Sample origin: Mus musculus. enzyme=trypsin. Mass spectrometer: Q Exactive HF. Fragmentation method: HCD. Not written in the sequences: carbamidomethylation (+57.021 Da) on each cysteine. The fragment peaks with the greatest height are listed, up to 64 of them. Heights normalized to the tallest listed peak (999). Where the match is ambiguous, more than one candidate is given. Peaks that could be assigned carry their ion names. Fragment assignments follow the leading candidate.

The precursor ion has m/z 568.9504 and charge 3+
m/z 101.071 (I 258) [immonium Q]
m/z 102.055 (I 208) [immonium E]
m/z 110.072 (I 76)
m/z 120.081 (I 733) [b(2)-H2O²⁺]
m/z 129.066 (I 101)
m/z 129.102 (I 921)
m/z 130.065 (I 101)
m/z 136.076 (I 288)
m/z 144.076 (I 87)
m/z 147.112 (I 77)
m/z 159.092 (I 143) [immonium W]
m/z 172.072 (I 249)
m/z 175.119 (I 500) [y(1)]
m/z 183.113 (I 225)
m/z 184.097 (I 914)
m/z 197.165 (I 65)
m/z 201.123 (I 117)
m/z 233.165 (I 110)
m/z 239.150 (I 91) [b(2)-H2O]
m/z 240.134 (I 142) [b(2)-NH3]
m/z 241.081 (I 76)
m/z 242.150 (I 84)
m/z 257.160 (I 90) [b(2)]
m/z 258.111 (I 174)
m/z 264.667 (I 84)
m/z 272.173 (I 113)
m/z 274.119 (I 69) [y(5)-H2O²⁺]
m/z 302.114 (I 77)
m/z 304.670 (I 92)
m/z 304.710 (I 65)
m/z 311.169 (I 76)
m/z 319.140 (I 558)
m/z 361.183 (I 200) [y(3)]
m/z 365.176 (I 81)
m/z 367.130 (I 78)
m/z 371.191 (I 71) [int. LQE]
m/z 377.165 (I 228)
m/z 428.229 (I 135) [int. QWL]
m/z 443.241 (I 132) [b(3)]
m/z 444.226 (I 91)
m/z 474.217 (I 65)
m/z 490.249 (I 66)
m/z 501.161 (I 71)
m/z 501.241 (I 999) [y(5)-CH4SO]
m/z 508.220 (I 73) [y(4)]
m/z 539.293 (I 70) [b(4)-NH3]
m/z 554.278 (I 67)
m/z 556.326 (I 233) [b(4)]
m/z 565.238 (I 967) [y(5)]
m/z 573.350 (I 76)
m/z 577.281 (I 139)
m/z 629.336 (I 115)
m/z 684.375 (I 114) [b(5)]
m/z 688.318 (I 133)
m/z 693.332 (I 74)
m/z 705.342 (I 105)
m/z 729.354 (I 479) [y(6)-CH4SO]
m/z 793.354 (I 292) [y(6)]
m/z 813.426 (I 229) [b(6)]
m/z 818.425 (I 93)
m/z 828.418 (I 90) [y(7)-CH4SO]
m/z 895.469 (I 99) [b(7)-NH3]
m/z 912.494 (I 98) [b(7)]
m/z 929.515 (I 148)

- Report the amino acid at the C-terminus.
  R, that is, arginine.

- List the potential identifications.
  {"KQWLQEVK(+100.02)GM(+15.99)ADR": "99%"}

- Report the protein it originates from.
  Aspartate aminotransferase, mitochondrial (Got2, P05202), residues 338 to 350.

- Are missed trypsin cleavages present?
  1; cleavage was missed after K1.

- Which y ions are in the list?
  y1, y3, y4, y5 and y6.

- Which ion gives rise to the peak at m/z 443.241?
  The annotation at m/z 443.241 is b(3), which stands for the first 3 residues (KQW), charge 1+.